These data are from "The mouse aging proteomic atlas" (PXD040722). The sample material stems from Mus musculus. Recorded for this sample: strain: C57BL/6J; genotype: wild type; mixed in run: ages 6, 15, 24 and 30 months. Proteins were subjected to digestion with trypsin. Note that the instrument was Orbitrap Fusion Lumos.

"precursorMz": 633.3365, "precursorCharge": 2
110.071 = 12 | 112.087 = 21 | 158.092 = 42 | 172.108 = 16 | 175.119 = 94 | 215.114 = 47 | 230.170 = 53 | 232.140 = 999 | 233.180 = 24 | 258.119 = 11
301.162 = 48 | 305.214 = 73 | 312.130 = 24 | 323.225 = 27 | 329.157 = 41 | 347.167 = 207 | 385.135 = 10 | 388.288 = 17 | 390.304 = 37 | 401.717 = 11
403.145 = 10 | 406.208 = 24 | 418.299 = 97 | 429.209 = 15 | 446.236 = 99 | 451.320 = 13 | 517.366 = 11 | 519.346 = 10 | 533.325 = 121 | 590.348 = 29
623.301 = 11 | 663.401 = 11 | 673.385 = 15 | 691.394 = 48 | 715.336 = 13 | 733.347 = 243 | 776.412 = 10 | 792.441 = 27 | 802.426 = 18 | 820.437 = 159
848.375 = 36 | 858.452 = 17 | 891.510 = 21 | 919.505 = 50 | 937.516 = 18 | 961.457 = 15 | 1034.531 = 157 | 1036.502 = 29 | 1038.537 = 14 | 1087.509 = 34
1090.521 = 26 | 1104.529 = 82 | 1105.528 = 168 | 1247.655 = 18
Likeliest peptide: [TMTpro]-LDGTEVN[Deamidated]GR
How sure: 99%
Mods: a TMTpro tag on the N-terminus and deamidation on N7
Molecular formula: C46[13C]7H89N13[15N]2O20
Mass error: +0.0 ppm
Explained intensity: 78%
Backbone bonds with an ion: 8 of 8
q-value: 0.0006
Measured neutral mass: 1264.658 Da
Stretches of unproven order: none
Marked peaks:
110.071 = 12 <unknown> | 112.087 = 21 <R-NH3 immonium> | 158.092 = 42 <y1-NH3> | 172.108 = 16 <unknown> | 175.119 = 94 <y1> | 215.114 = 47 <y2-NH3> | 230.170 = 53 <unknown> | 232.140 = 999 <y2> | 233.180 = 24 <unknown> | 258.119 = 11 <unknown>
301.162 = 48 <unknown> | 305.214 = 73 <cleaved tag> | 312.130 = 24 <unknown> | 323.225 = 27 <unknown> | 329.157 = 41 <y3-H2O> | 347.167 = 207 <y3> | 385.135 = 10 <unknown> | 388.288 = 17 <unknown> | 390.304 = 37 <a1> | 401.717 = 11 <unknown>
403.145 = 10 <internal-DGTE> | 406.208 = 24 <unknown> | 418.299 = 97 <b1> | 429.209 = 15 <y4-NH3> | 446.236 = 99 <y4> | 451.320 = 13 <unknown> | 517.366 = 11 <unknown> | 519.346 = 10 <unknown> | 533.325 = 121 <b2> | 590.348 = 29 <b3>
623.301 = 11 <unknown> | 663.401 = 11 <a4> | 673.385 = 15 <b4-H2O> | 691.394 = 48 <b4> | 715.336 = 13 <y7-H2O> | 733.347 = 243 <y7> | 776.412 = 10 <unknown> | 792.441 = 27 <a5> | 802.426 = 18 <b5-H2O> | 820.437 = 159 <b5>
848.375 = 36 <y8> | 858.452 = 17 <unknown> | 891.510 = 21 <a6> | 919.505 = 50 <b6> | 937.516 = 18 <unknown> | 961.457 = 15 <unknown> | 1034.531 = 157 <b7> | 1036.502 = 29 <unknown> | 1038.537 = 14 <unknown> | 1087.509 = 34 <unknown>
1090.521 = 26 <unknown> | 1104.529 = 82 <unknown> | 1105.528 = 168 <unknown> | 1247.655 = 18 <unknown>